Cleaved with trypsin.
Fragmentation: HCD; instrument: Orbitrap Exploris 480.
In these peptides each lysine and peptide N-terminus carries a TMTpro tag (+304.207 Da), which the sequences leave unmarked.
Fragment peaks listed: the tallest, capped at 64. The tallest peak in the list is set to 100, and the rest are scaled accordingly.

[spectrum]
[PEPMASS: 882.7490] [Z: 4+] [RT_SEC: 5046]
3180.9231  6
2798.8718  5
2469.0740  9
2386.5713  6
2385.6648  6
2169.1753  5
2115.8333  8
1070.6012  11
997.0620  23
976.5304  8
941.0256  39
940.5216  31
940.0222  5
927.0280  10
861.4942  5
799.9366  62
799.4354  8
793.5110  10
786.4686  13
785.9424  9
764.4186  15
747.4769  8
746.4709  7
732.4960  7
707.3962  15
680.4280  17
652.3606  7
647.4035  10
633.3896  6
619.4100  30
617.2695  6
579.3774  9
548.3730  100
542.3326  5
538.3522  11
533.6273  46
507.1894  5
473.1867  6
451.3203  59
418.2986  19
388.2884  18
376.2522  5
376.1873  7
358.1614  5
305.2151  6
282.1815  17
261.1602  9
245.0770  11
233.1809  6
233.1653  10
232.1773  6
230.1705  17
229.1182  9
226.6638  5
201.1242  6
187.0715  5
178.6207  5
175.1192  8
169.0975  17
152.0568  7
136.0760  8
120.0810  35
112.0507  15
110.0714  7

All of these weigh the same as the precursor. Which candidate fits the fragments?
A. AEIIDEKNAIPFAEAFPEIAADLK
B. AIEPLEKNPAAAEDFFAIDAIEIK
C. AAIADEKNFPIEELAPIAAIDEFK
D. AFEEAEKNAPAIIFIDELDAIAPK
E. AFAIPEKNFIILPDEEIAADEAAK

D, i.e. AFEEAEKNAPAIIFIDELDAIAPK. Matched b and y ions per candidate: 2 for A, 2 for B, 2 for C, 12 for D and 2 for E.

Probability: 99%
Explained peaks: 548.37 is y2, 799.94 is b9²⁺, 451.32 is y1, 941.03 is b12²⁺ 13C, 120.08 is Imm-F, 940.52 is b12²⁺, 619.41 is y3, 997.06 is b13²⁺, 282.18 is PAI internal, 169.10 is AP internal, 764.42 is b8²⁺, 707.40 is b7²⁺, 1070.60 is b14²⁺, 245.08 is DE internal, 233.17 is IF-CO internal, 261.16 is IF internal, 229.12 is ID internal, 376.19 is FID internal, 652.36 is b3, 732.50 is y4, 633.39 is AEK internal, 201.12 is ID-CO internal, 473.19 is DELD internal, 305.22 is tag ion, 358.16 is IDE internal, 542.33 is PAIIF internal, 376.25 is b1, 187.07 is DA internal